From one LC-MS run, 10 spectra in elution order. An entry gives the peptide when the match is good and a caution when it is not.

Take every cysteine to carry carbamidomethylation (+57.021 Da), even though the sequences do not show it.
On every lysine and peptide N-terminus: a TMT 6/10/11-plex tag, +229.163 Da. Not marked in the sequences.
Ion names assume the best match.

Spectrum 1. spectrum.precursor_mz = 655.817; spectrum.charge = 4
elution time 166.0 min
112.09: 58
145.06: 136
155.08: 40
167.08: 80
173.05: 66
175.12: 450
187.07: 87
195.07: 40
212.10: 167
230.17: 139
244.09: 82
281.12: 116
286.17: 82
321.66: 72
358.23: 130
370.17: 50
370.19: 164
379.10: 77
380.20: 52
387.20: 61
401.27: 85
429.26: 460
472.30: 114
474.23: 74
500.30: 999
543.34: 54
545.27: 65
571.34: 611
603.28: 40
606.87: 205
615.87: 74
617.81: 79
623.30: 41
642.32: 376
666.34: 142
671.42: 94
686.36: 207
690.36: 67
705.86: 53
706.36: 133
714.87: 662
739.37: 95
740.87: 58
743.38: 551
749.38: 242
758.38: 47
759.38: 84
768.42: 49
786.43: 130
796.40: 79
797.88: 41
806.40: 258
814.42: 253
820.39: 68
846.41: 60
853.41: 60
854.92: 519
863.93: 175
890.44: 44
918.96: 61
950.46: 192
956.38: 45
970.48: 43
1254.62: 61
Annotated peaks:
175.12	y1+
387.20	y3+
474.23	y4+
545.27	y5+
642.32	y6+
321.66	y6++
739.37	y7+
370.19	y7++
853.41	y9+
950.46	y10+
617.81	y12++
666.34	y13++
714.87	y14++
358.23	b2+
429.26	b3+
500.30	b4+
571.34	b5+
686.36	b6+
743.38	b7+
814.42	b8+
370.17	y3-NH3+
705.86	y14-H2O++
706.36	y14-NH3++
749.38	y15-H3PO4++
806.40	y16-H3PO4++
854.92	y17-H3PO4++
890.44	y18-H3PO4++
918.96	y19-H3PO4++
401.27	a3+
472.30	a4+
543.34	a5+
786.43	a8+
145.06	internal N[+0.9840]G-CO
155.08	internal PG
173.05	internal N[+0.9840]G
187.07	internal AN[+0.9840]
212.10	internal PN
244.09	internal AN[+0.9840]G
379.10	internal PNS[+79.9663]
112.09	R-NH3 immonium
230.17	whole tag
Rank 1: GAAAAN[+0.9840]GAPNS[+79.9663]PPRQPGGPPASPDR (fairly confident, 90%)
Formula: C104[13C]4H172N34[15N]O39P | Protein match: Flagellar associated protein (CHLRE_12g518050v5, A0A2K3D3W4) | Organism: Chlamydomonas reinhardtii | Measured neutral mass: 2619.239 Da

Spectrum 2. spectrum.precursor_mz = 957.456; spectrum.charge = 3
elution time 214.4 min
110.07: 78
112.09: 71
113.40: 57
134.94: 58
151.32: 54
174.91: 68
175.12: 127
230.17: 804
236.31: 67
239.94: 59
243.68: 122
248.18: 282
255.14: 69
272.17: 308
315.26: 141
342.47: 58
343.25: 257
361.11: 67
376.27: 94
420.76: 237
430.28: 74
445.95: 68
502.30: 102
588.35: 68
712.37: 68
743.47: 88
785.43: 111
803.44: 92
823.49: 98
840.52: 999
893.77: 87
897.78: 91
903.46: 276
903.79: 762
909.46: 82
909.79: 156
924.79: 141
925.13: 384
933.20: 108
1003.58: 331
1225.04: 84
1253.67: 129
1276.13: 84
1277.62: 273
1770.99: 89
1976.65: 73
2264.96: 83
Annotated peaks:
175.12	y1+
272.17	y2+
743.47	y5+
840.52	y6+
420.76	y6++
1003.58	y7+
502.30	y7++
1253.67	y9+
343.25	b1+
430.28	b2+
588.35	b4+
803.44	b7+
255.14	y2-NH3+
823.49	y6-NH3+
785.43	b7-H2O+
315.26	a1+
924.79	parent-H3PO4+++
112.09	R-NH3 immonium
230.17	whole tag
925.13	parent-H3PO4+++ isotope
Rank 1: ISGTGSAQGGGGS[+79.9663]GSM[+15.9949]SYYPGGKPR (tentative, 40%) or ISGTGSAQGGGGSGS[+79.9663]M[+15.9949]SYYPGGKPR (doubtful, 35%) or ISGTGS[+79.9663]AQGGGGSGSM[+15.9949]SYYPGGKPR (doubtful, 10%) or none of these (doubtful, 15%)
The peaks do not settle the modification site.
Protein match: Uncharacterized protein (CHLRE_01g009800v5, A8JCZ9) | Organism: Chlamydomonas reinhardtii | Measured neutral mass: 2869.346 Da

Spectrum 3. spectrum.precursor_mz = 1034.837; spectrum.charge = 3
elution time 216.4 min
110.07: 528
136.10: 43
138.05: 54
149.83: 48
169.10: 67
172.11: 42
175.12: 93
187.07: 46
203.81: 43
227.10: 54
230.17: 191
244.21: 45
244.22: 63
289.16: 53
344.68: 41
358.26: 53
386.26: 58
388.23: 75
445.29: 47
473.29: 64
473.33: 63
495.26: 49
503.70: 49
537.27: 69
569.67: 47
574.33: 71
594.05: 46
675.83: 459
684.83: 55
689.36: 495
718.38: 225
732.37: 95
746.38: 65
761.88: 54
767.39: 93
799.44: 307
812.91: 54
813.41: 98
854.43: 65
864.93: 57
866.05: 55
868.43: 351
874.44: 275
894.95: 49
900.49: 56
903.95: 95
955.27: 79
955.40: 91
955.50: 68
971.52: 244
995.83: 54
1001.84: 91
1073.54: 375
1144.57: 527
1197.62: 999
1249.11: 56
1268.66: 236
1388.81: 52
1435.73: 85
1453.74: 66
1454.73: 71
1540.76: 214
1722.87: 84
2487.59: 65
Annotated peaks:
175.12	y1+
289.16	y3+
388.23	y4+
799.44	y9+
900.49	y10+
971.52	y11+
1197.62	y13+
1268.66	y14+
1453.74	y16+
1540.76	y17+
386.26	b2+
473.29	b3+
574.33	b4+
689.36	b5+
746.38	b6+
874.44	b7+
1073.54	b9+
1144.57	b10+
1435.73	y16-H2O+
761.88	y17-H2O++
1722.87	y19-H3PO4+
675.83	b12-H3PO4++
732.37	b13-H3PO4++
868.43	b16-H3PO4++
903.95	b17-H3PO4++
358.26	a2+
445.29	a3+
1001.84	parent-H3PO4+++
169.10	internal AP
227.10	internal PE
110.07	H immonium
230.17	whole tag
Rank 1: GVSTDGQQAAHS[+79.9663]LSGQAPEATPAAATVGGR via the M+1 peak (confident, 98%)
Formula: C122[13C]4H207N39[15N]O49P | Protein match: EF-hand domain-containing protein (CHLRE_07g314800v5, A0A2K3DIL5) | Organism: Chlamydomonas reinhardtii | Measured neutral mass: 3101.489 Da (M+1 peak)

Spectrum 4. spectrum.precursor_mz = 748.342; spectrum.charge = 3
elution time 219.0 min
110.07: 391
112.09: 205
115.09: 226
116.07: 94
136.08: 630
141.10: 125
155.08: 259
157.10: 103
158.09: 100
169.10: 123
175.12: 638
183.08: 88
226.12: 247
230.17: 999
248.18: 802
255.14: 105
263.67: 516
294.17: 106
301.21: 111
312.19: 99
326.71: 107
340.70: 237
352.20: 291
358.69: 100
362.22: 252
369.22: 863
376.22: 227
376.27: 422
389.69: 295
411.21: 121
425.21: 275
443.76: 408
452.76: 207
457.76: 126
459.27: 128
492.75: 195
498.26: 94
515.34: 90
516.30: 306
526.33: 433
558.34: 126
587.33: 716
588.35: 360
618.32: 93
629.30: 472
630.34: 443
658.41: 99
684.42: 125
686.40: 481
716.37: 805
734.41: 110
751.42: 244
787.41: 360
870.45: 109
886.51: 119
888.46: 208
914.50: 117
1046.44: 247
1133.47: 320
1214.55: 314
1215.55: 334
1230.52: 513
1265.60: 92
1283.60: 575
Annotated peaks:
175.12	y1+
369.22	y3+
498.26	y4+
629.30	y5+
1046.44	y10+
1133.47	y11+
1230.52	y12+
389.69	b5++
425.21	b6++
158.09	y1-NH3+
255.14	y2-NH3+
352.20	y3-NH3+
526.33	b3-H3PO4+
263.67	b3-H3PO4++
312.19	b4-H3PO4++
340.70	b5-H3PO4++
376.22	b6-H3PO4++
914.50	b7-H3PO4+
457.76	b7-H3PO4++
226.12	internal PGA
112.09	R-NH3 immonium
136.08	Y immonium
230.17	whole tag
Rank 1: RAS[+79.9663]PGAYPSGGGMDMEPPR via the M+1 peak (confident, 99%)
Formula: C88[13C]4H146N26[15N]O32PS2 | Protein match: C2HC/C3H-type domain-containing protein (CHLRE_04g217952v5, A0A2K3DTK5) | Organism: Chlamydomonas reinhardtii | Measured neutral mass: 2242.004 Da (M+1 peak)

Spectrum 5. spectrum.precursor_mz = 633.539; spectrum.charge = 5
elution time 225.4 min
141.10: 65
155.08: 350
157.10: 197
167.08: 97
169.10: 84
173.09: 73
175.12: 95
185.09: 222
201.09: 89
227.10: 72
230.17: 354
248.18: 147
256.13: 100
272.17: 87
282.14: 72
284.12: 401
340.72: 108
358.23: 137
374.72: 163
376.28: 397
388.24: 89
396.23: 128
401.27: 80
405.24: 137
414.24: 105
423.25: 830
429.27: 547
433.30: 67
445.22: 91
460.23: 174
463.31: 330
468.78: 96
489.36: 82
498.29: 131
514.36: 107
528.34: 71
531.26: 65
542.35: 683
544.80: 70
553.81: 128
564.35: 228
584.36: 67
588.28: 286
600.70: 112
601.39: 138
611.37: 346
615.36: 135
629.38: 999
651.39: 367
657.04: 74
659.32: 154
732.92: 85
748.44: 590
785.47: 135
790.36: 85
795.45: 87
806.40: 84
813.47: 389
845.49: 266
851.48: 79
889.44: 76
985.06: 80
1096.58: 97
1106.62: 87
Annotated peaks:
376.28	y1+
463.31	y2+
564.35	y3+
651.39	y4+
748.44	y5+
374.72	y5++
845.49	y6+
423.25	y6++
358.23	b2+
429.27	b3+
542.35	b4+
629.38	b5+
813.47	b7+
1096.58	b10+
414.24	y6-H2O++
851.48	y13-H3PO4++
985.06	y16-H3PO4++
611.37	b5-H2O+
795.45	b7-H2O+
401.27	a3+
514.36	a4+
601.39	a5+
785.47	a7+
155.08	internal PG
157.10	internal SP-CO
167.08	internal SP-H2O
185.09	internal SP
227.10	internal EP
282.14	internal PSP
284.12	internal PGE
230.17	whole tag
Rank 1: GAALSPSPGEPGLGSGKQTS[+79.9663]PPSTSK via the M+1 peak (leaning, 70%) or GAALSPSPGEPGLGS[+79.9663]GKQTSPPSTSK via the M+1 peak (doubtful, 15%) or GAALSPSPGEPGLGSGKQT[+79.9663]SPPSTSK via the M+1 peak (doubtful, 15%)
The peaks do not settle the modification site.
Protein match: Importin subunit alpha (CHLRE_02g094350v5, A0A2K3E1G3) | Organism: Chlamydomonas reinhardtii | Measured neutral mass: 3162.659 Da (M+1 peak)

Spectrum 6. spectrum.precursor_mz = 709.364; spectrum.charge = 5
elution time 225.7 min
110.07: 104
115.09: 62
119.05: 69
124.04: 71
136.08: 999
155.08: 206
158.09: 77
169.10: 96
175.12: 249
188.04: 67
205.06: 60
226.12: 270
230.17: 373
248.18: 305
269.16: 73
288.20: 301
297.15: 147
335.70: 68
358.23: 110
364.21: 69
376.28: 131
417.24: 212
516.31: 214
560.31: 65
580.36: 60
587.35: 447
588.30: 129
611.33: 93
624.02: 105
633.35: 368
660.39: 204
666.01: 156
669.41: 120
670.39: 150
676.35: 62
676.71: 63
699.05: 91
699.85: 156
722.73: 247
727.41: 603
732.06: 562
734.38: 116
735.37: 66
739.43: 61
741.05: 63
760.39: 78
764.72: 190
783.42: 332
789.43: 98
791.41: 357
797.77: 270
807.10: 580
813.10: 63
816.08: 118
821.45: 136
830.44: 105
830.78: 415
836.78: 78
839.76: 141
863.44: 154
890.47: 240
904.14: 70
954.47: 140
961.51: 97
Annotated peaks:
175.12	y1+
288.20	y2+
417.24	y3+
516.31	y4+
587.35	y5+
734.38	y6+
791.41	y7+
954.47	y8+
358.23	b1+
560.31	b3+
760.39	b5+
588.30	b9++
666.01	b15+++
741.05	b18+++
764.72	b19+++
816.08	b21+++
839.76	b22+++
863.44	b23+++
158.09	y1-NH3+
670.39	y6-CH4SO+
727.41	y7-CH4SO+
890.47	y8-CH4SO+
961.51	y9-CH4SO+
699.85	b12-H3PO4++
735.37	b13-H3PO4++
226.12	internal PGA
297.15	internal PGAA
136.08	Y immonium
230.17	whole tag
Rank 1: QMAAESTARPGS[+79.9663]AAKPGAAPGAAYGM[+15.9949]AVELR via the M+1 peak (tentative, 50%) or QMAAES[+79.9663]TARPGSAAKPGAAPGAAYGM[+15.9949]AVELR via the M+1 peak (tentative, 40%) or QMAAEST[+79.9663]ARPGSAAKPGAAPGAAYGM[+15.9949]AVELR via the M+1 peak (doubtful, 5%)
The peaks do not settle the modification site.
Protein match: PF6 protein (CHLRE_10g434400v5, Q9ATK5) | Organism: Chlamydomonas reinhardtii | Measured neutral mass: 3541.784 Da (M+1 peak)

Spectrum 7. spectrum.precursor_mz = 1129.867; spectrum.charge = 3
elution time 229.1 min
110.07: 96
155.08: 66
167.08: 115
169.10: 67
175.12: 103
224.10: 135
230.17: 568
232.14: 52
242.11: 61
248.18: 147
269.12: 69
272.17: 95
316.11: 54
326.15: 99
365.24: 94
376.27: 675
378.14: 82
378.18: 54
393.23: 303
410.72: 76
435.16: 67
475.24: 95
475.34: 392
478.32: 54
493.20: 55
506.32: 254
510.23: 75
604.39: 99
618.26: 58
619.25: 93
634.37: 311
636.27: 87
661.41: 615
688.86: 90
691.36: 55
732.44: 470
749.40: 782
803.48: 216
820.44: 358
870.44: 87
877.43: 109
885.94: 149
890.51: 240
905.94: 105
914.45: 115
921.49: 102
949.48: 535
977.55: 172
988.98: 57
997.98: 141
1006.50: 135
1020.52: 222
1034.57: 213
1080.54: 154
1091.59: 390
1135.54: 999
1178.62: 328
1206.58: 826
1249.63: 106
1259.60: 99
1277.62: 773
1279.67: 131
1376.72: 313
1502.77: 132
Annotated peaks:
376.27	y1+
475.34	y2+
604.39	y3+
661.41	y4+
732.44	y5+
803.48	y6+
890.51	y7+
977.55	y8+
1034.57	y9+
1091.59	y10+
1178.62	y11+
1279.67	y12+
1376.72	y13+
688.86	y13++
393.23	b1+
506.32	b2+
634.37	b3+
749.40	b4+
820.44	b5+
949.48	b6+
1020.52	b7+
1135.54	b8+
1206.58	b9+
1277.62	b10+
1502.77	y15-H3PO4+
885.94	y18-H3PO4++
914.45	y19-H3PO4++
1006.50	y21-H3PO4++
1259.60	b10-H2O+
365.24	a1+
478.32	a2+
921.49	a6+
1249.63	a10+
155.08	internal GP
169.10	internal AP
224.10	internal PSG-H2O
242.11	internal PSG
269.12	internal PGN
316.11	internal DAE
326.15	internal GPGN
510.23	internal PSGPGN
230.17	whole tag
Rank 1: YLQDAEADAAPSGPGNGS[+79.9663]PTSGGSSAAGEVK via the M+1 peak (confident, 98%)
Formula: C133[13C]8H223N36[15N]2O56P | Protein match: Uncharacterized protein (CHLRE_16g678808v5, A0A2K3CU23) | Organism: Chlamydomonas reinhardtii | Measured neutral mass: 3386.579 Da (M+1 peak)

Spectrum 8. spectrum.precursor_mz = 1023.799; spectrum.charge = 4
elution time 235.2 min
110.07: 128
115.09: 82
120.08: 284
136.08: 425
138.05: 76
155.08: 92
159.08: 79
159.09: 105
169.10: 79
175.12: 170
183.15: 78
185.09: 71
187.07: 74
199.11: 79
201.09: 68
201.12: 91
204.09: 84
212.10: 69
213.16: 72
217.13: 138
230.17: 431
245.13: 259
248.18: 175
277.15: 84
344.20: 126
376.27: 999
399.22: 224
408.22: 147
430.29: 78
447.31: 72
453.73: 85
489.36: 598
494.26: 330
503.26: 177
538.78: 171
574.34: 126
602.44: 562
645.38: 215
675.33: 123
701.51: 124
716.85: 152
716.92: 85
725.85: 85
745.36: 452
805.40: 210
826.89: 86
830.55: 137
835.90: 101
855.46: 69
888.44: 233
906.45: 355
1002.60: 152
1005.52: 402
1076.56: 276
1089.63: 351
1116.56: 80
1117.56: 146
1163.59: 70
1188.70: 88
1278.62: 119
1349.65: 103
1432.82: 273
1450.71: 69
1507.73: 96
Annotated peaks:
376.27	y1+
489.36	y2+
602.44	y3+
701.51	y4+
830.55	y5+
1002.60	y7+
1089.63	y8+
1188.70	y9+
1432.82	y11+
716.92	y11++
430.29	b2+
574.34	b4+
645.38	b5+
805.40	b6+
906.45	b7+
1005.52	b8+
1076.56	b9+
1163.59	b10+
1278.62	b11+
1349.65	b12+
1450.71	b13+
1507.73	b14+
888.44	b7-H2O+
159.08	internal AS
187.07	internal DA
199.11	internal TP
201.12	internal TV
213.16	internal LV
217.13	internal PF-CO
245.13	internal PF
277.15	internal YL
344.20	internal PFV
120.08	F immonium
136.08	Y immonium
230.17	whole tag
Rank 1: TVSGACTVASDATGYYLVVTLAAGTPFVSGDEVLIK via the M+1 peak (confident, 99%)
Formula: C178[13C]8H298N40[15N]2O58S | Measured neutral mass: 4091.167 Da (M+1 peak)

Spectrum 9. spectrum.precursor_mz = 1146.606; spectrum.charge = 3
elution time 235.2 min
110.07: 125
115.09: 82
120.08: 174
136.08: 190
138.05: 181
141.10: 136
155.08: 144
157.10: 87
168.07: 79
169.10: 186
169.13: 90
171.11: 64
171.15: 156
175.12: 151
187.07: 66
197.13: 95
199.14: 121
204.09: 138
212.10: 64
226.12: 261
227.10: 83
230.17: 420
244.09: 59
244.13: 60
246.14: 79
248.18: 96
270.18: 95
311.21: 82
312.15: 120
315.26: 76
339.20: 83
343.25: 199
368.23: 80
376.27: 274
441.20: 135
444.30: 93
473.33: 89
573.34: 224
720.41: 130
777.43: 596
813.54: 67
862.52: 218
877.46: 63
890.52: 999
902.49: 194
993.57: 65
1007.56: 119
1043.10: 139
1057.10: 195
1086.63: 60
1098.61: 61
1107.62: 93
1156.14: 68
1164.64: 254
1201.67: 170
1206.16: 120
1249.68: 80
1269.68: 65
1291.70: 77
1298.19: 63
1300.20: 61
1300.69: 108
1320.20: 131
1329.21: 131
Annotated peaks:
246.14	y3+
343.25	b1+
444.30	b2+
573.34	b3+
720.41	b4+
777.43	b5+
890.52	b6+
1086.63	b8+
1201.67	b9+
902.49	b14++
1007.56	b16++
1057.10	b17++
1107.62	b18++
1164.64	b19++
1098.61	b18-H2O++
1156.14	b19-NH3++
1206.16	b20-H3PO4++
1249.68	b21-H3PO4++
1300.20	b22-H3PO4++
315.26	a1+
862.52	a6+
141.10	internal PA-CO
155.08	internal GP
157.10	internal VG
169.10	internal PA
169.13	internal PV-CO
171.11	internal GI
171.15	internal VV-CO
197.13	internal PV
199.14	internal VV
226.12	internal GPA
270.18	internal GLV
312.15	internal PVD
339.20	internal PAGL
441.20	internal PVDE
120.08	F immonium
230.17	whole tag
Rank 1: LTEFGIPVDELGFRPLVTNT[+79.9663]STGPAGLVVGA via the M+1 peak (leaning, 75%) or LTEFGIPVDELGFRPLVTNTS[+79.9663]TGPAGLVVGA via the M+1 peak (doubtful, 15%) or LTEFGIPVDELGFRPLVT[+79.9663]NTSTGPAGLVVGA via the M+1 peak (doubtful, 5%)
The peaks do not settle the modification site.
Protein match: Dynein regulatory complex subunit 4 (DRC4, Q7XJ96) | Organism: Chlamydomonas reinhardtii | Measured neutral mass: 3436.796 Da (M+1 peak)

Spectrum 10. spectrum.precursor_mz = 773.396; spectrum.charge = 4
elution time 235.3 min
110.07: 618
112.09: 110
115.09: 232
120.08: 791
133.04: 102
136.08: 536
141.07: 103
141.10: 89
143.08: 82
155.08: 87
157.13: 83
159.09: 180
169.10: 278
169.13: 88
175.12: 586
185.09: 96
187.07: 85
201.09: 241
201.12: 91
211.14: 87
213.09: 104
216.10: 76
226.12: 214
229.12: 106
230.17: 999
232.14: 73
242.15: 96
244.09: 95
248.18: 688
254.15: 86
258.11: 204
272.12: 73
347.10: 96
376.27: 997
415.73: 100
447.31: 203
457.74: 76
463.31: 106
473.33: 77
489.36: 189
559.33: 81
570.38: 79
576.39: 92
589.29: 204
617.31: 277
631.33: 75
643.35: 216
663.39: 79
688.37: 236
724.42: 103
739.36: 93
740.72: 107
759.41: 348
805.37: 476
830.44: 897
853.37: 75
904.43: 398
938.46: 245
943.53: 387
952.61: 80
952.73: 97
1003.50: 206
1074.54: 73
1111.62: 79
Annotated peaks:
175.12	y1+
589.29	y5+
805.37	y7+
904.43	y8+
1003.50	y9+
1074.54	y10+
559.33	b3+
688.37	b4+
759.41	b5+
830.44	b6+
943.53	b7+
1111.62	b9-H2O+
242.15	internal AAV
272.12	internal EAA
347.10	internal CAD
112.09	R-NH3 immonium
133.04	C(cam) immonium
230.17	whole tag
Rank 1: ETVEAALVSLCADLNEAAVVSEGEVER via the M+1 peak (fairly confident, 90%)
Formula: C127[13C]4H218N33[15N]O49S | Protein match: Flagellar associated protein (CHLRE_09g387689v5, A0A2K3DDV4) | Organism: Chlamydomonas reinhardtii | Measured neutral mass: 3089.555 Da (M+1 peak)

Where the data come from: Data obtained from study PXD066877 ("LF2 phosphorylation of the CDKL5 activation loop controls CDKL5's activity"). The origin of the sample is Chlamydomonas reinhardtii. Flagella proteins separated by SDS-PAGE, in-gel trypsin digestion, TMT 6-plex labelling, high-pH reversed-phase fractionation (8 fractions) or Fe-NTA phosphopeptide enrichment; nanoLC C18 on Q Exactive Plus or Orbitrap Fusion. Sample details: method: TMT 6-plex, Q Exactive Plus. The peptides result from digestion with trypsin. Fragmentation used: HCD.